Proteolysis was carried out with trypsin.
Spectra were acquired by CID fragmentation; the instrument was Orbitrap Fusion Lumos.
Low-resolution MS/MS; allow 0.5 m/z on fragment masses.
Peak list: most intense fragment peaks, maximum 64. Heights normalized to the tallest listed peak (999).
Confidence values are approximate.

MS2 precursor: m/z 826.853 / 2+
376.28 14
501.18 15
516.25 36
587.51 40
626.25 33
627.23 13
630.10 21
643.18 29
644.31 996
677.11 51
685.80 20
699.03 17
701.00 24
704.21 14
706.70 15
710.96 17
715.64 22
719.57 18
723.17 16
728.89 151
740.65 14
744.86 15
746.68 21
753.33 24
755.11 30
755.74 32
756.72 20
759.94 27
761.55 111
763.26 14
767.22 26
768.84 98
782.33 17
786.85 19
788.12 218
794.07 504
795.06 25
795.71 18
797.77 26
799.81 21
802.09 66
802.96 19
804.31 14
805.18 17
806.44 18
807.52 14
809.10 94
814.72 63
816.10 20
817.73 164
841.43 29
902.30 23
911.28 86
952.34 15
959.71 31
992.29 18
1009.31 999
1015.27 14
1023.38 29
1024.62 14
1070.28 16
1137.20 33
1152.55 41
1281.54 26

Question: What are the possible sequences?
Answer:
#1 (tmt)-NATQPPNAEEES(ph)G	0.99

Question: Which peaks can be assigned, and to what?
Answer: 1009.31 y(9) | 644.31 b(4) | 817.73 prec-H2O++ | 911.28 y(9)-H3PO4 | 1152.55 b(9) | 516.25 b(3) | 626.25 b(4)-H2O | 1023.38 b(8) | 1281.54 b(10) | 630.10 y(5)